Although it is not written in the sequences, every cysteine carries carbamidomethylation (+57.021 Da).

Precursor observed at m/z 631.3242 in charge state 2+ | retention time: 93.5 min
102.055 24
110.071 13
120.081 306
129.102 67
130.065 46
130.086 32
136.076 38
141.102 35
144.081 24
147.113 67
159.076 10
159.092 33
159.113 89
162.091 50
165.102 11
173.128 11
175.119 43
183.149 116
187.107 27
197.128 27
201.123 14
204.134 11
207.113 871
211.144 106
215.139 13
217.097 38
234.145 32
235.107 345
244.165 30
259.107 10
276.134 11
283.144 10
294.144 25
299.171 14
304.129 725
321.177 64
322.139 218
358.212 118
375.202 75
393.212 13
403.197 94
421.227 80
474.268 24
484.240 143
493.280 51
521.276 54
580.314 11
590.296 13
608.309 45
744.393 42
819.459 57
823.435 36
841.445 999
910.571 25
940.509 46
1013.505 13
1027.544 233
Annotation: 841.445 = y7 | 207.113 = a2 | 304.129 = b3-H2O | 235.107 = b2 | 120.081 = imm(F) | 1027.544 = y9 | 322.139 = b3 | 484.240 = y4 | 358.212 = PIF internal | 183.149 = PI-CO internal | 211.144 = PI internal | 403.197 = b4-H2O | 159.113 = SV-CO internal | 421.227 = y7++ | 129.102 = y1-H2O | 147.113 = y1 | 321.177 = y3 | 521.276 = PIFY internal | 940.509 = y8 | 608.309 = PIFYS internal | 744.393 = y6 | 136.076 = imm(Y) | 217.097 = b2-H2O | 823.435 = y7-H2O | 234.145 = y2 | 130.086 = y1-NH3 | 187.107 = SV internal | 197.128 = VP internal | 294.144 = a3
Peptide matches:
1. SFSVPIFYSSK (prob. 0.99)
Molecular formula: C61H88N12O17 | Calculated mass: 1260.6390 Da | Precursor mass error: -4.1 ppm | Matched intensity: 88% | Protein: Complement component C6 (C6, P13671) | Taxon: Homo sapiens

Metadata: Sample: Homo sapiens. Conditions of this sample: extract: depleted plasma, basic reversed-phase peptide fraction; fraction: 7. Dissociation method: HCD.